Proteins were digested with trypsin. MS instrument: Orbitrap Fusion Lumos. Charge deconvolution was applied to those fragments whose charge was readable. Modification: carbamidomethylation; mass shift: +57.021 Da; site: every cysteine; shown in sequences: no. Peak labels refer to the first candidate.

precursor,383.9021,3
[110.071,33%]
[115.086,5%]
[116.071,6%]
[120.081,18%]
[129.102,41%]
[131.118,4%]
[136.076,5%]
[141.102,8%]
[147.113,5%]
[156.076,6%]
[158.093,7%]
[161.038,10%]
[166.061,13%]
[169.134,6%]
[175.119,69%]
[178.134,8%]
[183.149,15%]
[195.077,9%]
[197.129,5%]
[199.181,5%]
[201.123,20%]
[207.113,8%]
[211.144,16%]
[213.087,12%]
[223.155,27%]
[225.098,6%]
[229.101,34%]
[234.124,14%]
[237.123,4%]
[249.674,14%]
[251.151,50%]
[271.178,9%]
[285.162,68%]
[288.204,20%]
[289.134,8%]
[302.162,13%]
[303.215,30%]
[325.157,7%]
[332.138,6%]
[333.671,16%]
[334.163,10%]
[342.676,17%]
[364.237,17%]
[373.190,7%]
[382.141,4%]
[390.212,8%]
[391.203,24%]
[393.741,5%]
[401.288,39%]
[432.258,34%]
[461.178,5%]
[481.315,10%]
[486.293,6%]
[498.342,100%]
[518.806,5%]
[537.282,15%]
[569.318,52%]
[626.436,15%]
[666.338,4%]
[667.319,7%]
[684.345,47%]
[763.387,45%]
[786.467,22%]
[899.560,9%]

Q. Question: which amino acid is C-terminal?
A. That is arginine (R).

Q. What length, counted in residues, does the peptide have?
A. The peptide has 9 residues.

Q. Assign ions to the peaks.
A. 175.119 -> y1 +R; 288.204 -> y2 +I; 401.288 -> y3 +L; 498.342 -> y4 +P; 249.674 -> y4++; 626.436 -> y5 +K; 786.467 -> y6 +C; 393.741 -> y6++; 899.560 -> y7 +L; 518.806 -> y8++ +H; 251.151 -> b2 +LH; 364.237 -> b3 +L; 158.093 -> y1-NH3; 271.178 -> y2-NH3; 481.315 -> y4-NH3; 223.155 -> a2; 110.071 -> imm(H)

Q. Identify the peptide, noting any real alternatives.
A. LHLCKPLIR
Assignment confidence: 0.99

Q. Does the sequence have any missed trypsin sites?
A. Zero.

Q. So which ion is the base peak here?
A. The m/z 498.342 peak is y4, meaning the last 4 residues (PLIR), charge 1+.